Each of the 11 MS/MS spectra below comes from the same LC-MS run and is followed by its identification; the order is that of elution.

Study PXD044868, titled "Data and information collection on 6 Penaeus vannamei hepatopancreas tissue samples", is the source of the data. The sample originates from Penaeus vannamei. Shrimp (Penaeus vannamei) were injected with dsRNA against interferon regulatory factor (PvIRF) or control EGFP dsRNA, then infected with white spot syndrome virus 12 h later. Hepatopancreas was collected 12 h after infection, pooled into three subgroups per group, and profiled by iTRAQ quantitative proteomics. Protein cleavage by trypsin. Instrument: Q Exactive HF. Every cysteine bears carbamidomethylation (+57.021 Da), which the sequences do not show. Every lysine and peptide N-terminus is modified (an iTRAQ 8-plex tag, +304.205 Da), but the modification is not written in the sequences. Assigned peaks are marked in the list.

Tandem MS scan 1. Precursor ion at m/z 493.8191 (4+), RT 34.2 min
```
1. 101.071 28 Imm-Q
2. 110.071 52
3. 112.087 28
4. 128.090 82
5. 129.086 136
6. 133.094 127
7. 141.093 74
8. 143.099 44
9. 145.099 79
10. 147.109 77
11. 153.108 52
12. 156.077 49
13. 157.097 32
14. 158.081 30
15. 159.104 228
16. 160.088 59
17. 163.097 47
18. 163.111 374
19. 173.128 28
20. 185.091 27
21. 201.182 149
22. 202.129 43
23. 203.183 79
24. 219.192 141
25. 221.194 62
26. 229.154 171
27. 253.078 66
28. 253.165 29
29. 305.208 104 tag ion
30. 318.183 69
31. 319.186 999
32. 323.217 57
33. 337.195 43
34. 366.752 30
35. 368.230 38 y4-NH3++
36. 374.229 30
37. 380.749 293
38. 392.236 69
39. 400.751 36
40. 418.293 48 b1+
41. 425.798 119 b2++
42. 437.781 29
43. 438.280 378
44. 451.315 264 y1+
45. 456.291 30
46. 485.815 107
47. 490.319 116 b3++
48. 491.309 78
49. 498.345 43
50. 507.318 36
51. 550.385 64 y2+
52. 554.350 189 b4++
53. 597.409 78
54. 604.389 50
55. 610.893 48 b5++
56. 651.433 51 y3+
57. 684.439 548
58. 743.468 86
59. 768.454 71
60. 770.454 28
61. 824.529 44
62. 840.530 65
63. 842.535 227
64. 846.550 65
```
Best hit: LKEQLTTVK (very likely, 90%)
Bond coverage: 8 of 8; Precursor neutral mass: 1971.247 Da

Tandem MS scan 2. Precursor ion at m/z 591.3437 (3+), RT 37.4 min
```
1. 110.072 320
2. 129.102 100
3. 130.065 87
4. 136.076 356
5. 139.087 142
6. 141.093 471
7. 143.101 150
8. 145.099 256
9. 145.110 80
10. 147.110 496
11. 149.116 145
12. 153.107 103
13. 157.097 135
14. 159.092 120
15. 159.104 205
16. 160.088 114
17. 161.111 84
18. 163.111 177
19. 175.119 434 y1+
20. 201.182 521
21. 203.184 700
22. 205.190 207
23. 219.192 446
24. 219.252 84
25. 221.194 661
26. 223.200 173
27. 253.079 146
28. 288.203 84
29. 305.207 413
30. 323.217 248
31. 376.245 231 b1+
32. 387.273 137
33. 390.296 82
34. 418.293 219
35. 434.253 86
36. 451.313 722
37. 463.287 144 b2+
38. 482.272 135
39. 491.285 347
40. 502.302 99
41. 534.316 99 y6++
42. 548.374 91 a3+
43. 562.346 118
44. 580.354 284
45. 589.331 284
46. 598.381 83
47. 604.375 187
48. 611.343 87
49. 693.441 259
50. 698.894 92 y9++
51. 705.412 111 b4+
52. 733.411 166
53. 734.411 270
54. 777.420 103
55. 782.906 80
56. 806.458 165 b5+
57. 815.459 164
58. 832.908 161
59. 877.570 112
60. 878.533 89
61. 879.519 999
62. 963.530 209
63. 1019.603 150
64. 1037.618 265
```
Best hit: ASLETIMKDR (very likely, 90%)
Bond coverage: 5 of 9; Protein match: non-specific serine/threonine protein kinase (C7M84_017236, A0A3R7M1P5); Precursor neutral mass: 1771.009 Da

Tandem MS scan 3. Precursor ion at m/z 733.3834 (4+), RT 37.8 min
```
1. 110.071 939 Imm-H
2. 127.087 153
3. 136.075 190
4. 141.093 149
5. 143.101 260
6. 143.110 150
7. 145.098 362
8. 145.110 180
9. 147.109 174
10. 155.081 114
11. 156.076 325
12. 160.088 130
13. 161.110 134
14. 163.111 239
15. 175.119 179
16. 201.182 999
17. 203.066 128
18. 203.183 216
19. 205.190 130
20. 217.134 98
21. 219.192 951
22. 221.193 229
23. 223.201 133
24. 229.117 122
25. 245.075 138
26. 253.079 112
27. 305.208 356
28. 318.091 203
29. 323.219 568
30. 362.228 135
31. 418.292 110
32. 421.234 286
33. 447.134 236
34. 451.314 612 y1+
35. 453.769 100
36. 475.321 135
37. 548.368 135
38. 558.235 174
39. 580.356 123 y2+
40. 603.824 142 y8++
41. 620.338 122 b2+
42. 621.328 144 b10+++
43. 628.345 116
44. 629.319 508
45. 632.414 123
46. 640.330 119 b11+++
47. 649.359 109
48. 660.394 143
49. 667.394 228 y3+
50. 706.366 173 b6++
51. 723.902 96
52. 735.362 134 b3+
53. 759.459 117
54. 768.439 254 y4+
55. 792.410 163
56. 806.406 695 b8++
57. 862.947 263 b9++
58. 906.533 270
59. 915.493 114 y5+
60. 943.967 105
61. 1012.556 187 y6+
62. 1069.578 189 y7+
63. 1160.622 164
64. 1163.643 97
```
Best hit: WEDKEDAEIHGPFTSEK (near certain, 99%)
Bond coverage: 12 of 16; Protein match: Putative CD2 antigen cytoplasmic tail-binding protein 2-like isoform X1 (C7M84_000373, A0A3R7MF81); Precursor neutral mass: 2929.504 Da

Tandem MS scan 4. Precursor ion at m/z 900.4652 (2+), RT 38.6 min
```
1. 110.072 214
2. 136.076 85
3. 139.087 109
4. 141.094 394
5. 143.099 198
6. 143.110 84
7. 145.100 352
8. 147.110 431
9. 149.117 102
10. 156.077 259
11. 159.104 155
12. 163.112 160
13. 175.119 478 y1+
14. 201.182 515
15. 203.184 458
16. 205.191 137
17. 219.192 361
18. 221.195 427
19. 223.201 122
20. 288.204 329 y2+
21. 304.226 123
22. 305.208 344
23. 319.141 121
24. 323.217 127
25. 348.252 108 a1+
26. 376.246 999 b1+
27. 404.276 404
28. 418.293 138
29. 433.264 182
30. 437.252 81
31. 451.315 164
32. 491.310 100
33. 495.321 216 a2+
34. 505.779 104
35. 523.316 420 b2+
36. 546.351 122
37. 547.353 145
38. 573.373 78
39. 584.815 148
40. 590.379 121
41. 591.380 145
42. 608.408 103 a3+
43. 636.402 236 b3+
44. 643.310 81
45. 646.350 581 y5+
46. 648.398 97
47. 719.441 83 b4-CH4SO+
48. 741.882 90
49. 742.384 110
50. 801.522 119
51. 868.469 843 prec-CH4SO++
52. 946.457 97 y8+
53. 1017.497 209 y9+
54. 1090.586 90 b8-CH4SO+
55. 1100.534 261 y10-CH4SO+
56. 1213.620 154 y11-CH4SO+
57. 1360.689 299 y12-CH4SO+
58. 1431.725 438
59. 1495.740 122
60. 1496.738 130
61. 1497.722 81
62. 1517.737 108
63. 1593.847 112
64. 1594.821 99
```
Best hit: AFLM[Oxidation]ANADTQELR (near certain, 99%)
Bond coverage: 8 of 12; Protein match: 4F2 cell-surface antigen heavy chain (C7M84_018064, A0A3R7PZ26); Precursor neutral mass: 1798.916 Da

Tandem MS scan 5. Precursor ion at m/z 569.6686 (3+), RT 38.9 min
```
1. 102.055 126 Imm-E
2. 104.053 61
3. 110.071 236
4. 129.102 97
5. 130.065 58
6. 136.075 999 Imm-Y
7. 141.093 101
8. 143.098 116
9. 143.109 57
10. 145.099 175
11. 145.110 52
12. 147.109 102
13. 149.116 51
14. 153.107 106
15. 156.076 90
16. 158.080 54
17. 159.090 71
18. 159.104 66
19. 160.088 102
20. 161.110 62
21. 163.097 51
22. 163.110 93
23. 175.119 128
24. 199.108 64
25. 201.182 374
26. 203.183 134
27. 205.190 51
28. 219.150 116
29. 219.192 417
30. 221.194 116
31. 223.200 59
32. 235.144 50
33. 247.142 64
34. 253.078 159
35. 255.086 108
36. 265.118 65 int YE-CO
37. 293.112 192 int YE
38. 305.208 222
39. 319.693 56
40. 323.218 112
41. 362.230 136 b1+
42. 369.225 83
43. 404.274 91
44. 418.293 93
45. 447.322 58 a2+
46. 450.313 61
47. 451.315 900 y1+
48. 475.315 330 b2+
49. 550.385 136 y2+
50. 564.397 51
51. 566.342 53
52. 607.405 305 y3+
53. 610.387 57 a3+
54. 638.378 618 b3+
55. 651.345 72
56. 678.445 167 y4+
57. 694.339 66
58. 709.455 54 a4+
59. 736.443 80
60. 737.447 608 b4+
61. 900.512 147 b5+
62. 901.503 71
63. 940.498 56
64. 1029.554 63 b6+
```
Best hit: GIYVYEAGVK (near certain, 99%)
Bond coverage: 9 of 9; Precursor neutral mass: 1705.984 Da

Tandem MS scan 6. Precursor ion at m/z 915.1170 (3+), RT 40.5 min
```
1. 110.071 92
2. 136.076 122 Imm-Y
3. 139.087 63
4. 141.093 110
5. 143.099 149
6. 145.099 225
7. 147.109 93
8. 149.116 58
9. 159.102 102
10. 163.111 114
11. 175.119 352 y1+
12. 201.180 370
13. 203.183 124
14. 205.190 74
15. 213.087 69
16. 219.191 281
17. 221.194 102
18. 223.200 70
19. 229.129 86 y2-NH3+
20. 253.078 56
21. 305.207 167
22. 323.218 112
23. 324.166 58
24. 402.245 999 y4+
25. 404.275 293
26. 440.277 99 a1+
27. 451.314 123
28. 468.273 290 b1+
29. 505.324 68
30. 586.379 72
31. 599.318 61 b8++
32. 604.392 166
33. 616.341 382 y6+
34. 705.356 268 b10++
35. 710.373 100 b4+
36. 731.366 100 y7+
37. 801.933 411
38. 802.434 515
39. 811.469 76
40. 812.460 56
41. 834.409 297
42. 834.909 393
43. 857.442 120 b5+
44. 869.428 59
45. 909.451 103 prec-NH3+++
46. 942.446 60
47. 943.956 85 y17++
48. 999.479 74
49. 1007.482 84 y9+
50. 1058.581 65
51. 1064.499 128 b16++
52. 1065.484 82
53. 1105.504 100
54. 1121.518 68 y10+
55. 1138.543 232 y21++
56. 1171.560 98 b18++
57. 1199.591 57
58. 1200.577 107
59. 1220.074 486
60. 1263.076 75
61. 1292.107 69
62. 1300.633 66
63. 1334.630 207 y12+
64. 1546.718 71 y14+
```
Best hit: YGGQFPSRPDNVNFEDVDGVAR (near certain, 99%)
Bond coverage: 11 of 21; Precursor neutral mass: 2742.329 Da

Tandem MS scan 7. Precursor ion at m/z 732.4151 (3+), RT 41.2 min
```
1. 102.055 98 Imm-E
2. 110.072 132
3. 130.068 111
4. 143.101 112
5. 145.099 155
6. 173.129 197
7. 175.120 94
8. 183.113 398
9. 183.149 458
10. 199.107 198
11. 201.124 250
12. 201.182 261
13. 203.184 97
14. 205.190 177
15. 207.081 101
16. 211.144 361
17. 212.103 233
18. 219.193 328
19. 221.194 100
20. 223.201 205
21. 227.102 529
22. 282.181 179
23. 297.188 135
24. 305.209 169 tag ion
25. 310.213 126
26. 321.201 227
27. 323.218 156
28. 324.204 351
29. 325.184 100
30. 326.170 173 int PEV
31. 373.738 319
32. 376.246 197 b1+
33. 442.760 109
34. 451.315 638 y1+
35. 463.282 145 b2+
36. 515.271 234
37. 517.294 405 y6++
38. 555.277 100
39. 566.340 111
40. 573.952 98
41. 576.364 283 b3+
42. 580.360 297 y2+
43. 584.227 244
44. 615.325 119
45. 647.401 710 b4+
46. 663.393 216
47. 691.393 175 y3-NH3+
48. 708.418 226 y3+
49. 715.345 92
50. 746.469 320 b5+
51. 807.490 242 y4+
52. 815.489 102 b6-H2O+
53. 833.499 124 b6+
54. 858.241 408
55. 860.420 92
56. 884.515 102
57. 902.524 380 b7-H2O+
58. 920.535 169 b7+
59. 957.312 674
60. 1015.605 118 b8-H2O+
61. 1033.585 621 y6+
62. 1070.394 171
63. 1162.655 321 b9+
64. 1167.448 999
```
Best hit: ASIAVSSLEPEVQEK (near certain, 99%)
Bond coverage: 12 of 14; Protein match: Putative sideroflexin 1,2,3 (C7M84_000982, A0A3R7ME99); Precursor neutral mass: 2194.223 Da

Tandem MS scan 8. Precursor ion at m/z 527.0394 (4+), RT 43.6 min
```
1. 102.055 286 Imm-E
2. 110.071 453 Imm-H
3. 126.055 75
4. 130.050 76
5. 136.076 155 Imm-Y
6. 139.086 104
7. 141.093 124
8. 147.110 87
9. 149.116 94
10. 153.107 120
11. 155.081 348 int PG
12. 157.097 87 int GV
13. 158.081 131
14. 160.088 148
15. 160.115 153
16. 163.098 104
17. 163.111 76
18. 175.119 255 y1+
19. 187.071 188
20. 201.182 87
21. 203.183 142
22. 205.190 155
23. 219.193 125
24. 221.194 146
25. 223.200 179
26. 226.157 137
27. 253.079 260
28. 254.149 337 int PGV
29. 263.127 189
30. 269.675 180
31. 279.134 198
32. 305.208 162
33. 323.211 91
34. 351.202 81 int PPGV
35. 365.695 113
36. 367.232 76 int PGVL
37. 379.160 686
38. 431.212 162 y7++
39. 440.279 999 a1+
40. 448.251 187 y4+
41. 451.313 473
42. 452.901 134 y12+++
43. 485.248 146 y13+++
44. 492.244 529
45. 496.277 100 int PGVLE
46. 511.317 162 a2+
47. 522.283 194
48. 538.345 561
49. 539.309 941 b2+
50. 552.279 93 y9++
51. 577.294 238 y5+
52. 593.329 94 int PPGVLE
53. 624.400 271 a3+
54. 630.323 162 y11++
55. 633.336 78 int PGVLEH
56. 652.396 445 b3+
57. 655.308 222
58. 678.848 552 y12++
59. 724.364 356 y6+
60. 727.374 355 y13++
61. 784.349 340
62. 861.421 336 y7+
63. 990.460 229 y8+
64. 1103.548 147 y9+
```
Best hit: YALPPGVLEHFETATR (near certain, 99%)
Bond coverage: 11 of 15; Precursor neutral mass: 2104.128 Da

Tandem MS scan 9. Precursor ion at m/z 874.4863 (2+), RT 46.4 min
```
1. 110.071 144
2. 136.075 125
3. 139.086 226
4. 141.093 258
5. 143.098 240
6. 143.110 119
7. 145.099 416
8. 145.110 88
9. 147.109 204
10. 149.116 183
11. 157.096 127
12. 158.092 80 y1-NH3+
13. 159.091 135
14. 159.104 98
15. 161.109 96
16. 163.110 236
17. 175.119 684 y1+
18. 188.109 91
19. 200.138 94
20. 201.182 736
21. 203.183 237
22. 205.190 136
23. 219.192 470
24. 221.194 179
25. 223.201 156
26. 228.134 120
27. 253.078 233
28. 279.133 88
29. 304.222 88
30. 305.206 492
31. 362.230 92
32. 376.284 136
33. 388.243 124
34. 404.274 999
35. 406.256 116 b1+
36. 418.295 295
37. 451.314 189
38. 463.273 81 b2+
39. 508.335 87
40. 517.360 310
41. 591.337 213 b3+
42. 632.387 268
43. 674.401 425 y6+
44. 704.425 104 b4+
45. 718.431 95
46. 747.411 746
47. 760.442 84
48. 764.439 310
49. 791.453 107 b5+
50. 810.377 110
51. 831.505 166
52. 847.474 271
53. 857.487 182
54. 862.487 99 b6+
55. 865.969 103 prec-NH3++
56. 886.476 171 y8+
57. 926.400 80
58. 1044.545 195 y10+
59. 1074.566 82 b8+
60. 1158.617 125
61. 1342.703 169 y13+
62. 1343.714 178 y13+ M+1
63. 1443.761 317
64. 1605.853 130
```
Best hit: TGQLSAPDLVGMVR (near certain, 99%)
Bond coverage: 8 of 13; Protein match: Dual oxidase 2 (C7M84_007989, A0A423TAV6); Precursor neutral mass: 1746.958 Da

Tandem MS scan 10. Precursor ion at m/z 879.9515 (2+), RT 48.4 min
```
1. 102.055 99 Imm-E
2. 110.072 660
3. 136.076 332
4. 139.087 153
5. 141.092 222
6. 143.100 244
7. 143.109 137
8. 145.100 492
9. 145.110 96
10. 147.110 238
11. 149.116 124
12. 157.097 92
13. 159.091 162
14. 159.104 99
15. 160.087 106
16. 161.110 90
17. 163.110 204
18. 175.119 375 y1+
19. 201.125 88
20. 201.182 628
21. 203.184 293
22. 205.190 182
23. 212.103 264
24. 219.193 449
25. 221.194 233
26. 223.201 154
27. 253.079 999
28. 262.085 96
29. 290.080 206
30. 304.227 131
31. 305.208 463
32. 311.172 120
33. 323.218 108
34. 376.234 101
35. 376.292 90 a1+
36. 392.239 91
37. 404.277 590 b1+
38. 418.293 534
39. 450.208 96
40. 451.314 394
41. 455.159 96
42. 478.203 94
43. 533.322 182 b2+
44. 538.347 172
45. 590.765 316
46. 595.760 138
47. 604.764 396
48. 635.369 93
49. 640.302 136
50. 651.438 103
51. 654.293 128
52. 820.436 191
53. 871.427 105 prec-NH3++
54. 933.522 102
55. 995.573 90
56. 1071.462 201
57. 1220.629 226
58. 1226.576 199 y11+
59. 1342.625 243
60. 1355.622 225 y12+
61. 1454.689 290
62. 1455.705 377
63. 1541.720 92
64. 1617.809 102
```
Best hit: VEGGLEEQFFSGR (very likely, 90%)
Bond coverage: 3 of 12; Protein match: 40S ribosomal protein S8 (C7M84_021832, A0A3R7Q994); Precursor neutral mass: 1757.888 Da

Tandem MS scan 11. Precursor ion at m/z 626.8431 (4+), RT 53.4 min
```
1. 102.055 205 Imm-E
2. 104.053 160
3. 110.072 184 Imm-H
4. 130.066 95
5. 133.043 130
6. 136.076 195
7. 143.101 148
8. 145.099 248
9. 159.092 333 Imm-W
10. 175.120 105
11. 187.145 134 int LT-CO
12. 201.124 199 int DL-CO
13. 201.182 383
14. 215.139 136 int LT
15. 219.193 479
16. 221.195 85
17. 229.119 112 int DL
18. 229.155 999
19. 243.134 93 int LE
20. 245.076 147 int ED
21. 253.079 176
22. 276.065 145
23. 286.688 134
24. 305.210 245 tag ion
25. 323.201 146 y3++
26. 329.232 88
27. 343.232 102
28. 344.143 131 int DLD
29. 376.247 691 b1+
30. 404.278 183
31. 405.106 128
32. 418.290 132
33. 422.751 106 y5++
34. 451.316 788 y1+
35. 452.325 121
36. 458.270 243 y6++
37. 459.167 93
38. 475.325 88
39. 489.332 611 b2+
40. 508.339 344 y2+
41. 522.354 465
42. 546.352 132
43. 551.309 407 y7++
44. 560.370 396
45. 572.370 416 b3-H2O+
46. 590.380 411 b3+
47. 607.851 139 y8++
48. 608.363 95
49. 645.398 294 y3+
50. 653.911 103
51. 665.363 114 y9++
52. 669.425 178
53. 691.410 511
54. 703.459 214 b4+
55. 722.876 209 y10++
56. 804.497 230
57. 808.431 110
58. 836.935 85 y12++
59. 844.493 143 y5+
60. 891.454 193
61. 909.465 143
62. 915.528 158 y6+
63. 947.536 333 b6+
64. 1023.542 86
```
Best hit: ALTLEDLDDIWAAQHGK (near certain, 99%)
Bond coverage: 15 of 16; Protein match: ubiquitinyl hydrolase 1 (C7M84_018396, A0A423SHS6); Precursor neutral mass: 2503.343 Da